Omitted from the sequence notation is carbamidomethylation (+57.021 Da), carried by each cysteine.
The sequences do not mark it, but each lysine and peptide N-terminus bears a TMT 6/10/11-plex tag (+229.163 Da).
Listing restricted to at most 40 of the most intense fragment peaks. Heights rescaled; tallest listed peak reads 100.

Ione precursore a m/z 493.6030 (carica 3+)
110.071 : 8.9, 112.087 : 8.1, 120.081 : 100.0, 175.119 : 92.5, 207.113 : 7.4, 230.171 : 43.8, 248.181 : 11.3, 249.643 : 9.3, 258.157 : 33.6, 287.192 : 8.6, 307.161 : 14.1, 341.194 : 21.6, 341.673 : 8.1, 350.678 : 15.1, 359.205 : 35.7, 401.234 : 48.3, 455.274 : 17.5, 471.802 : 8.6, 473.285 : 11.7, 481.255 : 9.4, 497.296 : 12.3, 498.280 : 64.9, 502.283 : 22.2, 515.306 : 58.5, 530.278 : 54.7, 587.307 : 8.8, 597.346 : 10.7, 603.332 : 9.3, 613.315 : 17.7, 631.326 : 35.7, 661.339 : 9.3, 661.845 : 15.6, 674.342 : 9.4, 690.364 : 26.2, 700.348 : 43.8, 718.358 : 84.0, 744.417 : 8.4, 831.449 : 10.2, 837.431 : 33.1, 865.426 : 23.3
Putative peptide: GNETSFVPSRR (99%)
Mods: only the fixed ones
Elemental formula: C60[13C]4H104N19[15N]O20
Calculated mass: 1477.7840 Da
Intensity explained: 82%
Bond coverage: 8 of 10
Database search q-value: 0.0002
Protein match: Myosin-11 (MYH11, P35749)
Location: 1931-1941
Protein's organism: Homo sapiens
Neutral mass: 1477.787 Da
Stretches of unproven order: P8-R10
Annotated peaks:
110.071 : 8.9 [none], 112.087 : 8.1 [imm R-17], 120.081 : 100.0 [imm F], 175.119 : 92.5 [y1], 207.113 : 7.4 [none], 230.171 : 43.8 [cleaved tag], 248.181 : 11.3 [none], 249.643 : 9.3 [y4-17^2+], 258.157 : 33.6 [y4^2+], 287.192 : 8.6 [b1], 307.161 : 14.1 [none], 341.194 : 21.6 [internal PSR], 341.673 : 8.1 [none], 350.678 : 15.1 [none], 359.205 : 35.7 [none], 401.234 : 48.3 [b2], 455.274 : 17.5 [none], 471.802 : 8.6 [none], 473.285 : 11.7 [none], 481.255 : 9.4 [none], 497.296 : 12.3 [y4-18], 498.280 : 64.9 [y4-17], 502.283 : 22.2 [a3], 515.306 : 58.5 [y4], 530.278 : 54.7 [b3], 587.307 : 8.8 [none], 597.346 : 10.7 [y5-17], 603.332 : 9.3 [a4], 613.315 : 17.7 [b4-18], 631.326 : 35.7 [b4], 661.339 : 9.3 [none], 661.845 : 15.6 [none], 674.342 : 9.4 [none], 690.364 : 26.2 [a5], 700.348 : 43.8 [b5-18], 718.358 : 84.0 [b5], 744.417 : 8.4 [y6-17], 831.449 : 10.2 [y7-17], 837.431 : 33.1 [a6], 865.426 : 23.3 [b6]

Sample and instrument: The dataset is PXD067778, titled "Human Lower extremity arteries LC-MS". The specimen is from Homo sapiens. Sample details: material: lower extremity artery. The digesting enzyme was trypsin. The peptide ions were fragmented by HCD; the mass spectrometer was TripleTOF 5600.